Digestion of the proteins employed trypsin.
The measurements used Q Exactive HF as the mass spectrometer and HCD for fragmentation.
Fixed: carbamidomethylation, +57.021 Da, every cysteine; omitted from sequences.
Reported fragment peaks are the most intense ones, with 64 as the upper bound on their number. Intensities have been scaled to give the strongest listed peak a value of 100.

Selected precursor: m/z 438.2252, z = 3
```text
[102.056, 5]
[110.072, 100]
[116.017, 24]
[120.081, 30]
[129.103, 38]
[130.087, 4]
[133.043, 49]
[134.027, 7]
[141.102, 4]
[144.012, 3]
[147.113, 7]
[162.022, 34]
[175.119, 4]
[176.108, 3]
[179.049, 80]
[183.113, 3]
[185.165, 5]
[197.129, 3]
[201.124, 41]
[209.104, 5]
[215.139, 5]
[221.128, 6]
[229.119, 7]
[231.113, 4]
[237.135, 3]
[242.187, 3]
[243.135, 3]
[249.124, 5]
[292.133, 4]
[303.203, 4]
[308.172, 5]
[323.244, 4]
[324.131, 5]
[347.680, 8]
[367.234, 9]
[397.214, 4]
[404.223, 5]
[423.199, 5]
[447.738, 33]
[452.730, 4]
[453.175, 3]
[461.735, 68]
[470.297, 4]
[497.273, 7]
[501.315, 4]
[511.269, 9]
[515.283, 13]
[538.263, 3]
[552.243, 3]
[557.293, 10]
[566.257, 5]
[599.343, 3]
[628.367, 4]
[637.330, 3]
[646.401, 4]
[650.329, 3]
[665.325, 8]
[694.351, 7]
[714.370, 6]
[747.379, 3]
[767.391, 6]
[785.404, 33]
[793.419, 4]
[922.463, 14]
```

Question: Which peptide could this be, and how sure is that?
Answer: {"DLKLEDAHVIC": 0.99}

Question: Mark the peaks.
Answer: 102.056 = immonium E | 110.072 = immonium H | 133.043 = immonium C(cam) | 179.049 = y1 | 201.124 = a2 | 209.104 = int(AH) | 215.139 = int(LE-CO) | 229.119 = b2 | 237.135 = int(HV) | 242.187 = int(LK) | 243.135 = int(LE) | 292.133 = y2 | 308.172 = int(AHV) | 324.131 = int(DAH) | 423.199 = int(DAHV) | 452.730 = b8-H2O(2+) | 453.175 = int(EDAH) | 461.735 = b8(2+) | 470.297 = b4 | 511.269 = b9(2+) | 599.343 = b5 | 714.370 = b6 | 767.391 = b7-H2O | 785.404 = b7 | 922.463 = b8

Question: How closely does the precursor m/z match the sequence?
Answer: The m/z should be 438.2237 in theory, so the error is +3.4 ppm.

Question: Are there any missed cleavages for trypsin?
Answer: 1 in total, after K3.

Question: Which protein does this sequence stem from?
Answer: Scavenger receptor cysteine-rich type 1 protein M130-like (LOC116306028, A0A6P8IWY9, Actinia tenebrosa), residues 734 to 744 (other genes whose proteins hold it: 4).